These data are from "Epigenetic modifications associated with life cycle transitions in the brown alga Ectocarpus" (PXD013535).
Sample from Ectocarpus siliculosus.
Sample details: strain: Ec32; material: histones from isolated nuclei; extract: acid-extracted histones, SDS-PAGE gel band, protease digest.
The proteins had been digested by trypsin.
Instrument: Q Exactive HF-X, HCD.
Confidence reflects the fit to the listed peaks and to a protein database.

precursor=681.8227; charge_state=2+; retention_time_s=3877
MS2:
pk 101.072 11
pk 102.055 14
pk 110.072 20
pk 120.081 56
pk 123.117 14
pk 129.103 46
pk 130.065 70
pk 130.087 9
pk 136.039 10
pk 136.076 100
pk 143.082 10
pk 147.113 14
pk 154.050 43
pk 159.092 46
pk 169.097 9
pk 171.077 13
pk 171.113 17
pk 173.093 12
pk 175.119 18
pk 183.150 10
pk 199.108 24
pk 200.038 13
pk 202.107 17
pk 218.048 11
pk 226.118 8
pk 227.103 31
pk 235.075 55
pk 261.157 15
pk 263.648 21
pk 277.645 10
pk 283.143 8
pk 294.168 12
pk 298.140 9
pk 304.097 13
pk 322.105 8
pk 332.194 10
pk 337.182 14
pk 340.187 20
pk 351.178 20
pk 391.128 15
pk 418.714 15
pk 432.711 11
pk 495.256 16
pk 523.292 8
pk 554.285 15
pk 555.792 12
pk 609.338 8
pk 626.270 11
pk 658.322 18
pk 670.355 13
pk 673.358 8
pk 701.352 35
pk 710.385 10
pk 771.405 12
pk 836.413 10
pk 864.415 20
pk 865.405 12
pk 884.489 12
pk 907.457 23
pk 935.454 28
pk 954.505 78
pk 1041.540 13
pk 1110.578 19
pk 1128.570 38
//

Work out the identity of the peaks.
954.505 is y8+, 120.081 is imm. F, 235.075 is b2+, 1128.570 is y10+, 175.119 is y1+, 391.128 is b4-H2O+, 1041.540 is y9+, 171.077 is b2-CH4SO+, 304.097 is b3-H2O+, 710.385 is y6+, 322.105 is b3+, 609.338 is y5+

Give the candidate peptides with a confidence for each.
SM(ox)SSPFTSFSLR
Assignment confidence: 0.99
Probably mixed in: RHPYFYAPELLYYANK, charge 3, m/z 682.35; its peaks: 147.113 is y1+, 261.157 is y2+, 294.168 is b2+, 332.194 is y3+, 495.256 is y4+, 554.285 is b4+, 658.322 is y5+, 701.352 is b5+, 771.405 is y6+, 864.415 is b6+, 884.489 is y7+, 935.454 is b7+, 1110.578 is y9+